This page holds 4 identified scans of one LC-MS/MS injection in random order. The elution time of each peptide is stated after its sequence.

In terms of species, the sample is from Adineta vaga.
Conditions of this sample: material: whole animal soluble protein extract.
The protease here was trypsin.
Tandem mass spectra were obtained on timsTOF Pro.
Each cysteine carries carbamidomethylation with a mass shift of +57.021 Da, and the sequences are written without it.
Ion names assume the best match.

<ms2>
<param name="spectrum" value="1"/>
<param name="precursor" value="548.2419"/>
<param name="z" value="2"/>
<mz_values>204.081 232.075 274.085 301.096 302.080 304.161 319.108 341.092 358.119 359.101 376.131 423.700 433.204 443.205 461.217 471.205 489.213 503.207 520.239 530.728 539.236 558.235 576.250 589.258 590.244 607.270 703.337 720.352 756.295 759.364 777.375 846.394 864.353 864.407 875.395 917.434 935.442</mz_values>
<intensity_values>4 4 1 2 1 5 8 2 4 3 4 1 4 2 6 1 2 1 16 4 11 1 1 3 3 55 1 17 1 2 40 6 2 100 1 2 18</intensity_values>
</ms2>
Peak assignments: 304.161 [y2], 433.204 [y3], 520.239 [y4], 607.270 [y5], 720.352 [y6], 777.375 [y7], 864.407 [y8], 935.442 [y9], 232.075 [b2], 319.108 [b3], 376.131 [b4], 489.213 [b5], 576.250 [b6], 503.207 [y4-NH3], 589.258 [y5-H2O], 590.244 [y5-NH3], 703.337 [y6-NH3], 759.364 [y7-H2O], 846.394 [y8-H2O], 423.700 [y8-H2O(2+)], 917.434 [y9-H2O], 301.096 [b3-H2O], 358.119 [b4-H2O], 471.205 [b5-H2O], 558.235 [b6-H2O], 204.081 [a2], 461.217 [a5], 539.236 [p-H2O(2+)]
First choice: CASGLSSEER
Reliability: confident, 99%
Elution time: 6.8 minutes

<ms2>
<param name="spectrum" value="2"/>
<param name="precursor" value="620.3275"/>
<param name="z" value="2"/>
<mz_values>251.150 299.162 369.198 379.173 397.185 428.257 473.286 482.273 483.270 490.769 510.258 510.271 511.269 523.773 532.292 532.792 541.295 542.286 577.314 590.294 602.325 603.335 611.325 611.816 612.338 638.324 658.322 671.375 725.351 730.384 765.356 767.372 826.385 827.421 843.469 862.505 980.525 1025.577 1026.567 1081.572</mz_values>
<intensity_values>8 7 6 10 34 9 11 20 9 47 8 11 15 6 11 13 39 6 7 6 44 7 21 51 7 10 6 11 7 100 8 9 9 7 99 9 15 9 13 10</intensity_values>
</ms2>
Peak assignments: 473.286 [y4], 602.325 [y5], 730.384 [y6], 843.469 [y7], 980.525 [y8], 490.769 [y8(2+)], 1081.572 [y9], 541.295 [y9(2+)], 397.185 [b4], 510.271 [b5], 638.324 [b6], 767.372 [b7], 532.292 [y9-H2O(2+)], 379.173 [b4-H2O], 482.273 [a5], 611.325 [p-H2O(2+)], 611.816 [p-NH3(2+)], 251.150 [int(HL)], 532.792 [y9-H2O(2+) iso1]
First choice: SATHLQELANR
Reliability: confident, 99%
Elution time: 45.4 minutes

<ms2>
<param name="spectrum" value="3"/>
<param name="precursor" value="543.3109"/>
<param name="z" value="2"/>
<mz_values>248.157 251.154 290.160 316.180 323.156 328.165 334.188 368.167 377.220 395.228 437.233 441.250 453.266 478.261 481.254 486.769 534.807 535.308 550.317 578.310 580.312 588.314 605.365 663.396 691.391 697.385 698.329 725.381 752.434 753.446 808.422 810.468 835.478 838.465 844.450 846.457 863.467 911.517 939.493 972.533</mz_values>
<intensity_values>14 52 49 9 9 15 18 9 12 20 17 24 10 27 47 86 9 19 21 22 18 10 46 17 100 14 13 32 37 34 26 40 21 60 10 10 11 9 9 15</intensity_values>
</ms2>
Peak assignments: 248.157 [y2], 395.228 [y3], 605.365 [y5], 752.434 [y6], 835.478 [y7], 972.533 [y8], 486.769 [y8(2+)], 251.154 [b2], 334.188 [b3], 481.254 [b4], 578.310 [b5], 691.391 [b6], 838.465 [b7], 939.493 [b8], 377.220 [y3-H2O], 478.261 [y8-NH3(2+)], 316.180 [b3-H2O], 550.317 [a5], 663.396 [a6], 810.468 [a7], 911.517 [a8], 534.807 [p-NH3(2+)], 328.165 [int(T[Dehydrated]FP)], 441.250 [int(T[Dehydrated]FPL)]
First choice: LHT[Dehydrated]FPLFTK
Reliability: probable, 90%
Elution time: 45.1 minutes

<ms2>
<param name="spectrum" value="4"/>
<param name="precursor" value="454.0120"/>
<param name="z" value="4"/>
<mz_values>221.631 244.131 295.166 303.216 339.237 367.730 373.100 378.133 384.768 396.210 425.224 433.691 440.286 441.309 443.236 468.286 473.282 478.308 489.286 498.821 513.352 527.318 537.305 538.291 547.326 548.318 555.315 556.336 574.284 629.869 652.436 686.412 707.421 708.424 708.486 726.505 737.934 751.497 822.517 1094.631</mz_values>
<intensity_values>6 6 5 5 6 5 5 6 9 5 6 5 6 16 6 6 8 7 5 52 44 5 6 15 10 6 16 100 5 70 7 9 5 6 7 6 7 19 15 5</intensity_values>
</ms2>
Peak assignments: 303.216 [y2], 513.352 [y4], 384.768 [y6(2+)], 441.309 [y7(2+)], 498.821 [y8(2+)], 556.336 [y9(2+)], 629.869 [y10(2+)], 686.412 [y11(2+)], 244.131 [b2], 555.315 [b5], 751.497 [y6-NH3], 1094.631 [y9-NH3], 547.326 [y9-H2O(2+)], 537.305 [b5-H2O], 538.291 [b5-NH3], 527.318 [a5], 378.133 [int(FDD)], 440.286 [int(KPTL)]
First choice: DKPTLFDDIVRPLKR
Reliability: confident, 99%
Elution time: 58.1 minutes